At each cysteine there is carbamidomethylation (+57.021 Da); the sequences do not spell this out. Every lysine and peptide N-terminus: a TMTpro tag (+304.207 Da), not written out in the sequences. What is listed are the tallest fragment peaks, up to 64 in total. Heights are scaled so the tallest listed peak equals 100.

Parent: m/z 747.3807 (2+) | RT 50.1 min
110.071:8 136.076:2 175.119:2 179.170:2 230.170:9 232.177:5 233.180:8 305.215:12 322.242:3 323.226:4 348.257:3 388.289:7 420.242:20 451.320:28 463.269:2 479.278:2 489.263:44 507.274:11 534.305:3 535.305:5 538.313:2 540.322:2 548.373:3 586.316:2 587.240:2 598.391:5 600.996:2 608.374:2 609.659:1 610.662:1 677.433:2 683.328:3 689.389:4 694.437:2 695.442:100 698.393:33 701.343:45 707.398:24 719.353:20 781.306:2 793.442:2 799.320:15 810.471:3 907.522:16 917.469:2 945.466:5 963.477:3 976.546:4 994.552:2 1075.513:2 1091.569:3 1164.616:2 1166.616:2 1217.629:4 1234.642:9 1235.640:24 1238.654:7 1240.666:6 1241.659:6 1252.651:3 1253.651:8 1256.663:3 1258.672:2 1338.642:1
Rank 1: DS(+79.97)PDPFK (99%)
Calculated monoisotopic mass: 1492.7460 Da; Precursor mass error: +0.6 ppm; Bonds covered: 6 of 6; Specificity: one end was not made by the enzyme
Identified fragments: y1+ = 451.320, y2+ = 598.391, y3+ = 695.442, y4+ = 810.471, y5+ = 907.522, b1+ = 420.242, b2+ = 587.240, b4+ = 799.320, y3-H2O+ = 677.433, y4-NH3+ = 793.442, y6-H3PO4+ = 976.546, b2-H3PO4+ = 489.263, b3-H3PO4+ = 586.316, b4-H3PO4+ = 701.343, b4-H2O+ = 781.306, b6-H3PO4+ = 945.466, p-H3PO4++ = 698.393, tag ion = 305.215

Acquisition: Sampled organism(s): Homo sapiens. Sample details: strain: HEC-50B; material: cells; time: 12 days culture; extract: phosphopeptides (Fe-NTA enrichment); mixed conditions: wild type and MAPK14 knockout, 2D monolayer and 3D spheroid; fraction: 3. Peptides were generated by digestion with trypsin. Instrument: Orbitrap Exploris 480 (fragmentation by HCD).